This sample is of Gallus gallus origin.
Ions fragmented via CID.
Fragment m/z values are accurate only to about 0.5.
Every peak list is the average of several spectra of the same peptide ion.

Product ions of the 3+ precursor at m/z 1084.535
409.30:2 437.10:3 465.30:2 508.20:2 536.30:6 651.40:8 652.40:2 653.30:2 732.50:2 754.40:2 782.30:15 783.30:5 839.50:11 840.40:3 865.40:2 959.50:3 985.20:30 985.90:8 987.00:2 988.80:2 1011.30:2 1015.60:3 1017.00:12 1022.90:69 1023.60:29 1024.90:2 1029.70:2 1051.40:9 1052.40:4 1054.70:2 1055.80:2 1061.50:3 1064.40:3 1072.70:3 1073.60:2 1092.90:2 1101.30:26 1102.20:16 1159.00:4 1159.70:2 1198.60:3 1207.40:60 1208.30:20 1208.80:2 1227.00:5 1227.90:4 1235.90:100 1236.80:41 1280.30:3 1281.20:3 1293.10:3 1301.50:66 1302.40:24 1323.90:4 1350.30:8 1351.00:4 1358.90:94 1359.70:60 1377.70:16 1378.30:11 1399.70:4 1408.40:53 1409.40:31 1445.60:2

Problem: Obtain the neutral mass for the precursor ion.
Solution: The expression (m/z − 1.00728) × 3 evaluates to 3250.583 Da.

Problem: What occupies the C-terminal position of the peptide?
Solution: Arginine, written R.

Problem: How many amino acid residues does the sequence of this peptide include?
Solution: 30 residues in total.

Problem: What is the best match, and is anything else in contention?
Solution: ADLHVDMGPDGNLQLLTSAC[+57.0215]RPTVQAQSTR
Estimated probability: 99%

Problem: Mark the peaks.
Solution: 437.10 -> b4, 536.30 -> b5, 651.40 -> b6, 732.50 -> b14^2+, 754.40 -> a7, 782.30 -> b7, 783.30 -> b7 13C, 839.50 -> b8, 840.40 -> b8 13C, 985.20 -> y27^3+, 1015.60 -> y18^2+, 1022.90 -> y28^3+, 1023.60 -> a10, 1051.40 -> b10, 1052.40 -> b10 13C, 1072.70 -> y19^2+, 1101.30 -> y20^2+, 1207.40 -> y22^2+, 1235.90 -> y23^2+, 1301.50 -> y24^2+, 1358.90 -> y25^2+, 1408.40 -> y26^2+

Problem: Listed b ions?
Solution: b4, b5, b6, b7, b8, b10 and b14.